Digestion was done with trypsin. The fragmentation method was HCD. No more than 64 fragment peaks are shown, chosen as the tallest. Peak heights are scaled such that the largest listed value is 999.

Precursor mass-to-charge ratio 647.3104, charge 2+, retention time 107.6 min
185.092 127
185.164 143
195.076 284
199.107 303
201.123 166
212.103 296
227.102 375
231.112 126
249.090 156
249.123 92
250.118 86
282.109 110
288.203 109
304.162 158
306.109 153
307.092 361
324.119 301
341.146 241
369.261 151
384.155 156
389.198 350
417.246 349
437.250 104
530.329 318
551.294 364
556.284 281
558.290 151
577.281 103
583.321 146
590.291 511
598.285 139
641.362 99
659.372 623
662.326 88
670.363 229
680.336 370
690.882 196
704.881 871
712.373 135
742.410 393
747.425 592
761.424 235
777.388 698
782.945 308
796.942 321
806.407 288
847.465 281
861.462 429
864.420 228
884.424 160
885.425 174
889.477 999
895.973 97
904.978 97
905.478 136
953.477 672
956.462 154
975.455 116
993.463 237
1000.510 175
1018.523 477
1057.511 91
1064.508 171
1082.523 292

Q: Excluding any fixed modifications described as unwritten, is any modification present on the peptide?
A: Yes - oxidation on M5.

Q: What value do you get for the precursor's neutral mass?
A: It comes to 1292.606 Da, via (m/z − 1.00728) × 2.

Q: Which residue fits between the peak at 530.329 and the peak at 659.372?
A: The residue matching the gap of 129.043 is glutamate (E), residue mass 129.043.

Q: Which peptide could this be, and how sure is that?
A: NPEFM[Oxidation]EILER
How sure: near certain

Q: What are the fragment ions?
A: y7-CH4SO (889.477) | y7 (953.477) | y5 (659.372) | y9^2 (590.291) | y8-CH4SO (1018.523) | y6-CH4SO (742.410) | y3 (417.246) | y4 (530.329) | b3-NH3 (324.119) | b2 (212.103) | y8 (1082.523) | y6 (806.407) | b2-NH3 (195.076) | b3 (341.146) | y8-H2O (1064.508) | y2 (304.162) | y9-CH4SO^2 (558.290) | y5-H2O (641.362)

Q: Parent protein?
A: Aminotransferase, class V (CT0070, Q8KG98), residues 30 to 39.

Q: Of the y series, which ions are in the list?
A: y2, y3, y4, y5, y6, y7, y8 and y9.

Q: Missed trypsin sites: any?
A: There are none.

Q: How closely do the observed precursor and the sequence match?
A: The mass error is -0.6 ppm, as the calculated m/z is 647.3108.